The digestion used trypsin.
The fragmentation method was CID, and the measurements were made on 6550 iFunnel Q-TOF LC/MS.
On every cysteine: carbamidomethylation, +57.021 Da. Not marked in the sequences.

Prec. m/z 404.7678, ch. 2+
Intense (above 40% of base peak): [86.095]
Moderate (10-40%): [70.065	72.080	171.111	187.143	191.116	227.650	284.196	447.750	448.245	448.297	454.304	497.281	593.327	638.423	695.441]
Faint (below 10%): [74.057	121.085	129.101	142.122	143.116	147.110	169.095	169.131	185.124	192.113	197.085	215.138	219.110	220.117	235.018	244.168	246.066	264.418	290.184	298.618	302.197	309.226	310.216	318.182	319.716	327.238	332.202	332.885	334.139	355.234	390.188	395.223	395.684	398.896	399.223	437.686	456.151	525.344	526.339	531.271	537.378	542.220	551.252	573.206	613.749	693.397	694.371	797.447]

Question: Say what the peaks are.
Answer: 147.11 [y1], 244.17 [y2], 454.30 [y4], 525.34 [y5], 638.42 [y6], 319.72 [y6²⁺], 695.44 [y7], 171.11 [b2], 284.20 [b3], 355.23 [b4], 129.10 [y1-H2O], 143.12 [a2], 327.24 [a4], 70.07 [P immonium], 86.10 [L/I immonium]

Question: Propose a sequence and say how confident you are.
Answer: LGLAPLPK (98%)

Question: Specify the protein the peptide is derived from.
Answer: SNAP25-like protein (L484_015252, W9RUV3, Morus notabilis), residues 214 to 221 (not unique: other genes encoding it, 2).